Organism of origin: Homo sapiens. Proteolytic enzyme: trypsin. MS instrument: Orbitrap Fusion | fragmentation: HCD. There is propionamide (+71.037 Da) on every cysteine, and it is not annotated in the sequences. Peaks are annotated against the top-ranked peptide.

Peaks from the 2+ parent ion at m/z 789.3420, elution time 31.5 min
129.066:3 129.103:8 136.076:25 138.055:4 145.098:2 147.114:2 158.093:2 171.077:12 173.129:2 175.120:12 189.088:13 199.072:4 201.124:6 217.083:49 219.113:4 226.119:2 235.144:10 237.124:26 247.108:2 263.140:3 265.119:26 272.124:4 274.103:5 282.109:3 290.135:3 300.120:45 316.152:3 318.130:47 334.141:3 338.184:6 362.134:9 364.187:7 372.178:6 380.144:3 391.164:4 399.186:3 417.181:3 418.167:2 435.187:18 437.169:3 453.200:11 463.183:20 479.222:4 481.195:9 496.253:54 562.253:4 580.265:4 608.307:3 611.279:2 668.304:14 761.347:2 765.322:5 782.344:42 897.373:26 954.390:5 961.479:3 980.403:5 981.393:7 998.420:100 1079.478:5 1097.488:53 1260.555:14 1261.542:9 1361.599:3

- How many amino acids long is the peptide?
  14 residues.

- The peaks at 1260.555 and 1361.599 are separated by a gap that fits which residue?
  The distance between the peaks is 101.044, which fits the residue mass of threonine (T), 101.048.

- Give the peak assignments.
  Y immonium: 136.076
y(1)-NH3: 158.093
int VT-CO: 173.129
y(1): 175.120
a(2): 189.088
b(2)-H2O: 199.072
int VT: 201.124
b(2): 217.083
int YV-CO: 235.144
int TY-CO: 237.124
int TY-H2O: 247.108
int YV: 263.140
int TY: 265.119
int DGT: 274.103
a(3): 290.135
b(3)-H2O: 300.120
int VTD: 316.152
b(3): 318.130
y(2): 338.184
int DTY-H2O: 362.134
int TYV: 364.187
int DTY: 380.144
int DGTY: 437.169
a(4): 453.200
b(4)-H2O: 463.183
y(4)-NH3: 479.222
b(4): 481.195
y(4): 496.253
b(5)-H2O: 562.253
b(5): 580.265
y(5): 611.279
y(6): 668.304
y(7)-NH3: 765.322
y(7): 782.344
y(8): 897.373
y(9)-H2O: 980.403
y(9)-NH3: 981.393
y(9): 998.420
y(10)-H2O: 1079.478
y(10): 1097.488
y(11): 1260.555
y(12): 1361.599

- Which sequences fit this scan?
  TDTYVTDNGDGTYR
Reliability: 0.99
Other possibilities: none